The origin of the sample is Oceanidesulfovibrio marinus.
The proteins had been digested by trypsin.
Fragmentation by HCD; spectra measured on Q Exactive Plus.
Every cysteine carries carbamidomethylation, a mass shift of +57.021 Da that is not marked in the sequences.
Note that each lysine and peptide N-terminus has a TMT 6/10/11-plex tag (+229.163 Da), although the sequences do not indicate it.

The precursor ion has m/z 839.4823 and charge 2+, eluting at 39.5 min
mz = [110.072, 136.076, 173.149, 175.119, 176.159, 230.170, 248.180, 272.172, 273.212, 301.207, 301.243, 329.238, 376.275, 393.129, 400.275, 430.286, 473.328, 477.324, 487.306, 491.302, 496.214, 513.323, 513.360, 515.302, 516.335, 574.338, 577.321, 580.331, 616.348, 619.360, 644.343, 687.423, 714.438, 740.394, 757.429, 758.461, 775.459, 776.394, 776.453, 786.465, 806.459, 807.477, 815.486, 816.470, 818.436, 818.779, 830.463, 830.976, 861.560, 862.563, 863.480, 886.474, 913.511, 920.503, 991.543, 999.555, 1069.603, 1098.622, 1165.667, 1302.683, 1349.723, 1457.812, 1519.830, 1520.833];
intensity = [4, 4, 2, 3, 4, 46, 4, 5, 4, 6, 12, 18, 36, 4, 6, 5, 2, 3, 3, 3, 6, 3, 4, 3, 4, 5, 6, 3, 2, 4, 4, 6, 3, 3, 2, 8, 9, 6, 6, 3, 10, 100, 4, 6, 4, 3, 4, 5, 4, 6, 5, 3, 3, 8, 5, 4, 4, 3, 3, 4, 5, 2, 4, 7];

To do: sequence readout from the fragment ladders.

Charge 2+ and m/z 839.4823 put the neutral mass of the precursor at 1676.950 Da.

y ladder (C-terminus first), start = water + proton (19.018):
y1 376.275: +357.257 = K(+229.16)
y2 491.302: +115.027 = D
y 619.360: +128.058 = a mass that would fit Q, or A + G
y 863.480: +244.120 = a mass that would fit F + P, or L/I + M
y 920.503: +57.023 = G
y 991.543: +71.040 = A
y 1349.723: +358.180 = a stretch that the mass alone does not identify
Difference between MH+ and the last y ion: 328.23 = V with the terminal +229.16

Series: b; read from: N-terminus; start: a proton (1.007):
b1 329.238: +328.231 = V with the terminal +229.16
b2 430.286: +101.048 = T
b3 487.306: +57.020 = G
b4 574.338: +87.032 = S
b5 687.423: +113.085 = L/I
b6 758.461: +71.038 = A
b7 815.486: +57.025 = G
b 1302.683: +487.197 = a stretch that the mass alone does not identify
From the last b ion to the whole peptide (MH+, less water): 357.26 = K(+229.16)

Sequence with mass gaps: VTGSLAG[244.120 Da][128.058 Da]DK. L = Leu or Ile.

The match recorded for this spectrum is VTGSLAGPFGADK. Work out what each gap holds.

The gap of 244.120 is PF, calculated 244.121.
The gap of 128.058 is GA, calculated 128.059.
The whole peptide comes to 1676.950 Da, against 1676.950 measured.

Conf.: near certain
What each peak is:
230.170	whole tag
301.243	a1
329.238	b1
376.275	y1
430.286	b2
487.306	b3
491.302	y2
574.338	b4
619.360	y4
687.423	b5
758.461	b6
815.486	b7
863.480	y6
920.503	y7
991.543	y8
1098.622	b10-H2O
1302.683	b12
1349.723	y12